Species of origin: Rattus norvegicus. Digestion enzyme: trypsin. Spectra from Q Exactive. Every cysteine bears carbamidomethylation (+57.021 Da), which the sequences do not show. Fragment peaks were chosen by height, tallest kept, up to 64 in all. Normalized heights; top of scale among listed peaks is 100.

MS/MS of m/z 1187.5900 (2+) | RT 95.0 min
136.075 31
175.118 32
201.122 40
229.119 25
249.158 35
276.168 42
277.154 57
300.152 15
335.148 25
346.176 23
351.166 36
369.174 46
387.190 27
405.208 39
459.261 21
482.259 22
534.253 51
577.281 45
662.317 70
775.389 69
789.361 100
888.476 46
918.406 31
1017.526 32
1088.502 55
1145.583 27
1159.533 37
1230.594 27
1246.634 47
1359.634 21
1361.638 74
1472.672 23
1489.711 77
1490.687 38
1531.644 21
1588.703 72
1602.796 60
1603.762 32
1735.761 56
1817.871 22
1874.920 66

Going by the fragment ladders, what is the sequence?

The precursor has m/z 1187.5900 and charge 2+, which gives a neutral mass of 2373.165 Da.

Reading from the C-terminal end, the y series starts at water plus a proton (19.018):
y1 175.118: +156.100 = R
y2 276.168: +101.050 = T
y3 405.208: +129.040 = E
y4 534.253: +129.045 = E
y5 662.317: +128.064 = Q
y6 775.389: +113.072 = L/I
y7 888.476: +113.087 = L/I
y8 1017.526: +129.050 = E
y9 1145.583: +128.057 = Q
y10 1246.634: +101.051 = T
y12 1489.711: +243.077 = possibly D + Q, or E + N
y13 1602.796: +113.085 = L/I
y15 1817.871: +215.075 = possibly N + T, or Q + S
MH+ minus the last y ion: 556.30 = a gap, left open

b ions read from the N-terminal end; the starting point is a proton (1.007):
b2 229.119: +228.112 = possibly D + L/I, or E + V, or M + P
b3 300.152: +71.033 = A
b4 387.190: +87.038 = S

Between the cleavages of b 387.190 and y 1817.871, by the precursor mass: 170.12 = possibly A + V, or G + L/I

Reading, N- to C-terminus: [228.112 Da]AS[170.12 Da][215.075 Da]L[243.077 Da]TQELLQEETR (unresolved stretches are given as masses). L is written for L/I.

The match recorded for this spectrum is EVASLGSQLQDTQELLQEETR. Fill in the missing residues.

EV accounts for the 228.112 gap (calc. 228.111).
LG accounts for the 170.12 gap (calc. 170.106).
SQ accounts for the 215.075 gap (calc. 215.091).
QD accounts for the 243.077 gap (calc. 243.086).
Peptide mass: 2373.166 Da (calculated).

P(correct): 99%
Assignments: {"y1": 175.12, "a2": 201.12, "b2": 229.12, "y2": 276.17, "b3": 300.15, "b4-H2O": 369.17, "b4": 387.19, "y3": 405.21, "b5-H2O": 482.26, "y4": 534.25, "y5": 662.32, "y6": 775.39, "y7": 888.48, "y8": 1017.53, "y9": 1145.58, "y10": 1246.63, "y11": 1361.64, "y12-NH3": 1472.67, "y12": 1489.71, "y13": 1602.80, "y15": 1817.87, "y16": 1874.92}